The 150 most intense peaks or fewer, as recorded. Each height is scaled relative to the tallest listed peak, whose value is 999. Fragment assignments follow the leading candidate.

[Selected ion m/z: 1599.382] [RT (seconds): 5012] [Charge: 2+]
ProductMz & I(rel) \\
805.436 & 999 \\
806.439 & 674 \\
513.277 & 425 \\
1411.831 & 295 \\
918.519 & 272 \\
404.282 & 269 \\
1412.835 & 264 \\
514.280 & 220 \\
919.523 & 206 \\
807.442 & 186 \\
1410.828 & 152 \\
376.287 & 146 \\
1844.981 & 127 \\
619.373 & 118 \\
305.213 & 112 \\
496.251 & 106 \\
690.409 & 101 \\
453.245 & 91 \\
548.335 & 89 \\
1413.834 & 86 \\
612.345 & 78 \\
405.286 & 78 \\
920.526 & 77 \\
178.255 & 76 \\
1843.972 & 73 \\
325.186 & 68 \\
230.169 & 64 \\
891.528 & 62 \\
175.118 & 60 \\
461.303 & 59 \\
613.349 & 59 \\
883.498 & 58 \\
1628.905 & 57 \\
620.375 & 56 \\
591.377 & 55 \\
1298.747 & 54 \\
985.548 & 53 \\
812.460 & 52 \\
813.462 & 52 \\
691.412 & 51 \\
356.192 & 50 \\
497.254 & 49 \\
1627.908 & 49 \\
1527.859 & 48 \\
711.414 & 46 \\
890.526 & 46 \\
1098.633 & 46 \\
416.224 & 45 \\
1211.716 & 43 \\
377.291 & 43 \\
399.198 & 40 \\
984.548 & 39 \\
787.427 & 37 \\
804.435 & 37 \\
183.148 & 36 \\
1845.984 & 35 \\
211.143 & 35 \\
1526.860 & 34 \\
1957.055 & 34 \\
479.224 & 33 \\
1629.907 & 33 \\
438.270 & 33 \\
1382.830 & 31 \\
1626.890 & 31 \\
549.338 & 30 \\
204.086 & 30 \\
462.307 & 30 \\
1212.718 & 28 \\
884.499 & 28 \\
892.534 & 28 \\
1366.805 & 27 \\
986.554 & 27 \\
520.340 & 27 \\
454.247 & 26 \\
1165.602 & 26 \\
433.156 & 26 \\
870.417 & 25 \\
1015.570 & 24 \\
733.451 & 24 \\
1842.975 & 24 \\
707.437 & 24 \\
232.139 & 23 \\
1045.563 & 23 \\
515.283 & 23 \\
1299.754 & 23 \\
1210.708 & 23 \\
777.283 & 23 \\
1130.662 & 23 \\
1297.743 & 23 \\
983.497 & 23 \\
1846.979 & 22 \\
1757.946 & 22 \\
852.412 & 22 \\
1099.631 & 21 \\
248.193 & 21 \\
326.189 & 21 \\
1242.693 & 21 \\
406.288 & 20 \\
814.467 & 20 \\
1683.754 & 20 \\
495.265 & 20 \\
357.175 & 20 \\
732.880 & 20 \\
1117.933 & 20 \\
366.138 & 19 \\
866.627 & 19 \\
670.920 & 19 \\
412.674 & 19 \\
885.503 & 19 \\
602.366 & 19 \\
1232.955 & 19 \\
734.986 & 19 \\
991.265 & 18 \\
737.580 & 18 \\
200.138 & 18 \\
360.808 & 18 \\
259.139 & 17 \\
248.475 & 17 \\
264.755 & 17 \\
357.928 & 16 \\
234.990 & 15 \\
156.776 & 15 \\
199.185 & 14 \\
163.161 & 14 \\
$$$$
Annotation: [(175.118, "y1 +R"), (232.139, "y2 +G"), (416.224, "y4 +PS"), (513.277, "y5 +P"), (612.345, "y6 +V"), (711.414, "y7 +V"), (812.460, "y8 +T"), (883.498, "y9 +A"), (984.548, "y10 +T"), (1210.708, "y12 +LL"), (1297.743, "y13 +S"), (1410.828, "y14 +L"), (1626.890, "y16 +TD"), (1842.975, "y18 +SE"), (404.282, "b1 +(+304.21)-V"), (461.303, "b2 +G"), (548.335, "b3 +S"), (619.373, "b4 +A"), (690.409, "b5 +A"), (805.436, "b6 +D"), (918.519, "b7 +I"), (1015.570, "b8 +P"), (1242.693, "b10 +IN"), (399.198, "y4-NH3"), (495.265, "y5-H2O"), (496.251, "y5-NH3"), (787.427, "b6-H2O"), (376.287, "a1"), (520.340, "a3"), (591.377, "a4"), (890.526, "a7"), (183.148, "int IP-CO"), (211.143, "int IP"), (325.186, "int PIN"), (433.156, "int SETD"), (438.270, "int IPIN"), (305.213, "whole tag"), (326.189, "int PIN isotope"), (377.291, "a1 isotope"), (405.286, "b1 isotope"), (406.288, "b1 2nd isotope"), (462.307, "b2 isotope"), (497.254, "y5-NH3 isotope"), (514.280, "y5 isotope"), (515.283, "y5 2nd isotope"), (549.338, "b3 isotope"), (613.349, "y6 isotope"), (620.375, "b4 isotope"), (691.412, "b5 isotope"), (806.439, "b6 isotope"), (807.442, "b6 2nd isotope"), (813.462, "y8 isotope"), (814.467, "y8 2nd isotope"), (884.499, "y9 isotope"), (885.503, "y9 2nd isotope"), (919.523, "b7 isotope"), (920.526, "b7 2nd isotope")]
Match: (+304.21)-VGSAADIPINISETDLSLLTATVVPPSGR 99%
Modifications: a TMTpro tag on the N-terminus
Bond coverage: 23 of 28
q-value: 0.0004
Protein: Filamin-A (FLNA, P21333)
Position in protein: 1965-1993
Species: Homo sapiens

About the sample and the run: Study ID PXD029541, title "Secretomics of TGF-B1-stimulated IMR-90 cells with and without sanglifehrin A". The sample was obtained from Homo sapiens. Experimental condition: strain: IMR-90; material: lung fibroblast culture supernatant (secretome); method: TMT multiplexed, Orbitrap Fusion Lumos; extract: tryptic peptides. Digestion: trypsin.